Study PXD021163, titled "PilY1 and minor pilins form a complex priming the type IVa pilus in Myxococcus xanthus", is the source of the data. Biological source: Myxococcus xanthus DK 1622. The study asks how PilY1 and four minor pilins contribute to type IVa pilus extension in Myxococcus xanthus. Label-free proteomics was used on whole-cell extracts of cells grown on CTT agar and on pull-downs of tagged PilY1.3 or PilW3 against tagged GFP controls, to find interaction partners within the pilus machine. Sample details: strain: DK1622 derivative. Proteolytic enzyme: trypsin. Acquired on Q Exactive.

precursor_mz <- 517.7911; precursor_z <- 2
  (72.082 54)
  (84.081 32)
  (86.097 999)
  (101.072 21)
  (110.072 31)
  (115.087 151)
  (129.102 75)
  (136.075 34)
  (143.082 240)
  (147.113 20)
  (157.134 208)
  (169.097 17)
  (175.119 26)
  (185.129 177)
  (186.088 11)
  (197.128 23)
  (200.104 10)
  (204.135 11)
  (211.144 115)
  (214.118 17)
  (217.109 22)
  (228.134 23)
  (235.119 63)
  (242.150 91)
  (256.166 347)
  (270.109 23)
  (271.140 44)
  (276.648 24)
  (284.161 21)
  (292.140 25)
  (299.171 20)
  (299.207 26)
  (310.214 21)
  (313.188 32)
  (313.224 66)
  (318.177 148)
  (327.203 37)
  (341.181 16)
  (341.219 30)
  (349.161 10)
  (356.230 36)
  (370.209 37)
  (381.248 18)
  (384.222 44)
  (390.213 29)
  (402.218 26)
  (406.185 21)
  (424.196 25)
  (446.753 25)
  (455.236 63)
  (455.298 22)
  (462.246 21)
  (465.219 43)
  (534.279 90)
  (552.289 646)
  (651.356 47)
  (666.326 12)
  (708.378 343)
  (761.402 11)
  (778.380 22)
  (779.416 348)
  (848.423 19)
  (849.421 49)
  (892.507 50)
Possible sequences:
1) AALAGVPHGGGK	very strong, 99%
PTMs: none; Molecular formula: C45H75N15O13; Calculated monoisotopic mass: 1033.5669 Da; Protein: Glu/Leu/Phe/Val dehydrogenase family protein (MXAN_1074, Q1DDD9); Location: 70-81; Organism: Myxococcus xanthus
Peak labels:
* 72.082 = Imm-V
* 84.081 = Imm-K-17
* 86.097 = Imm-L/I
* 110.072 = Imm-H
* 115.087 = a2
* 129.102 = y1-18
* 143.082 = b2
* 147.113 = y1
* 157.134 = int AL-28
* 185.129 = int AL
* 197.128 = int VP
* 204.135 = y2
* 228.134 = int AGV
* 235.119 = int PH
* 242.150 = int LAG
* 256.166 = b3
* 276.648 = y6^2+
* 292.140 = int PHG
* 299.207 = a4
* 313.188 = int ALAG
* 318.177 = y4
* 327.203 = b4
* 341.219 = int LAGV
* 349.161 = int PHGG
* 356.230 = a5
* 384.222 = b5
* 390.213 = y9^2+
* 406.185 = int PHGGG
* 446.753 = y10^2+
* 455.236 = y5
* 552.289 = y6
* 651.356 = y7
* 708.378 = y8
* 779.416 = y9
* 892.507 = y10